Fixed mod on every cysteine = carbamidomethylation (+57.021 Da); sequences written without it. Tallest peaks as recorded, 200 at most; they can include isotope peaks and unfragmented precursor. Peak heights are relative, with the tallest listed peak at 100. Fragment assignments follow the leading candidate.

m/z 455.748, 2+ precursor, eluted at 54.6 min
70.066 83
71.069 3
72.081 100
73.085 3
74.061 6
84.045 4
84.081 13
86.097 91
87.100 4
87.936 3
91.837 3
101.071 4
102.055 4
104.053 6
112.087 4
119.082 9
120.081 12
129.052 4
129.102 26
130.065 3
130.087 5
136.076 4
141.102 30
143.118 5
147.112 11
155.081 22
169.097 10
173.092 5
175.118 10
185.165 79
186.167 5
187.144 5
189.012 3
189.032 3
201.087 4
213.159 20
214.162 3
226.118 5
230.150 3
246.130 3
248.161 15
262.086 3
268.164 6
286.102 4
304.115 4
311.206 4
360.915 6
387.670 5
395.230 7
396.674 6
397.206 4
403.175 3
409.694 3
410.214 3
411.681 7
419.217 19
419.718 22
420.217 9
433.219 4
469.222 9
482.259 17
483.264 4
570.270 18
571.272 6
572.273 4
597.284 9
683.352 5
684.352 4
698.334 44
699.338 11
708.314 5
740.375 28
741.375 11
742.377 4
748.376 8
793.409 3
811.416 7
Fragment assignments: 147.11 is y1 +K, 248.16 is y2 +T, 395.23 is y3 +F, 482.26 is y4 +S, 597.28 is y5 +D, 698.33 is y6 +T, 811.42 is y7 +L, 213.16 is b2 +VL, 129.10 is y1-H2O, 130.09 is y1-NH3, 230.15 is y2-H2O, 793.41 is y7-H2O, 397.21 is y7-H2O 2+, 185.17 is a2, 286.10 is internal-TDS-H2O, 304.12 is internal-TDS, 72.08 is V immonium, 74.06 is T immonium, 84.08 is K-NH3 immonium, 86.10 is L/I immonium, 120.08 is F immonium, 73.09 is V immonium 13C, 87.10 is L/I immonium 13C, 186.17 is a2 13C, 214.16 is b2 13C, 483.26 is y4 13C, 699.34 is y6 13C
First choice: VLTDSFTK
Confidence: 99%
Next best: none close
PTMs: none | Elemental formula: C41H67N9O14 | Calculated mass: 909.4807 Da | Backbone bonds with an ion: 7 of 7 | Source protein: Dihydrolipoyl dehydrogenase (BATR1942_10335, A0ABN3ZAN1) | Precursor neutral mass: 909.481 Da | Stretches of unproven order: none
Further peaks fit a co-eluting peptide: APGLTYMR, charge 2, m/z 454.74; its peaks: 169.10 is b2, 175.12 is y1, 226.12 is b3, 469.22 is y3, 570.27 is y4, 683.35 is y5, 740.38 is y6

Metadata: Sample species: Bacillus atrophaeus ATCC 9372. Sample details: strain: ATCC 9372; material: spores; extract: SDS-PAGE single band, trypsin digest. Cleaved with trypsin. Run on Q Exactive HF.